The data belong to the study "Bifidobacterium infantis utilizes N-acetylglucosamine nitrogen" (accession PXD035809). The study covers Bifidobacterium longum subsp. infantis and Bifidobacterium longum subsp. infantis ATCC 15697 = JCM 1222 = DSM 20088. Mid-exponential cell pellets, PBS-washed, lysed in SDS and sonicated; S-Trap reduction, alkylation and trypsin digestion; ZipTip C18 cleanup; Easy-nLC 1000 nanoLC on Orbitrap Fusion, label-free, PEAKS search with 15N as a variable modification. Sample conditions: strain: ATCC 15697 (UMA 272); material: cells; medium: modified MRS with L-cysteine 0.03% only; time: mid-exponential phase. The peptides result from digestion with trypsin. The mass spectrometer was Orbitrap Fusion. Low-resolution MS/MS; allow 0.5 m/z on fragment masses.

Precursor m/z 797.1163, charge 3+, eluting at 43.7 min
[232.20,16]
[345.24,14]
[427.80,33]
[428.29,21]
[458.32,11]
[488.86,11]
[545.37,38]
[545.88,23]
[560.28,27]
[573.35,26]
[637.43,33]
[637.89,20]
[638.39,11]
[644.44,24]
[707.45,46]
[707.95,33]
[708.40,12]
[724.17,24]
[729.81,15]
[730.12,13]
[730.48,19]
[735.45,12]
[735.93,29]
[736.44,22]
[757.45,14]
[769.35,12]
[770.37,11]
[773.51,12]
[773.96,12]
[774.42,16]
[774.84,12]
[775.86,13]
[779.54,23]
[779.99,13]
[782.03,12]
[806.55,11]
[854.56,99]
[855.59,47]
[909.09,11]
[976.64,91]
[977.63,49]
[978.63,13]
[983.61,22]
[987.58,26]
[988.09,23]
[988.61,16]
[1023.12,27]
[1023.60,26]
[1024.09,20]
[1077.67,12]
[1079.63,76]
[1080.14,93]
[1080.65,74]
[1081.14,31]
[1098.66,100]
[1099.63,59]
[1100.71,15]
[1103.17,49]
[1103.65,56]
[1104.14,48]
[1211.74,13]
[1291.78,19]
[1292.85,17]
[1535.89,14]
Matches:
1. AIPGPISVAGITTIDEPIADILGR (firm)
Mods: none
Theoretical neutral mass: 2388.3264 Da
Share of listed intensity explained: 49%
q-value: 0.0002
Organism: Bifidobacterium longum
Observed mass: 2388.327 Da
Order not fixed by the main ion series: A1-I2, P3-V8, G10-I11, G23-R24
Explained peaks:
mz,ion
1098.66,y10
854.56,y8
976.64,b11
1079.63,b22 2+
1099.63,y10 M+1
1103.17,y22 2+
855.59,y8 M+1
707.45,y13 2+
427.80,y8 2+
637.43,b14-H2O 2+
1023.12,b21 2+
573.35,y5
644.44,y6
983.61,y9
1291.78,b14
1292.85,b14 M+1
232.20,y2
345.24,y3
757.45,y7
1535.89,b16
1211.74,y11
1077.67,b12
735.45,b8
909.09,b19 2+
488.86,b11 2+
806.55,b9
458.32,y4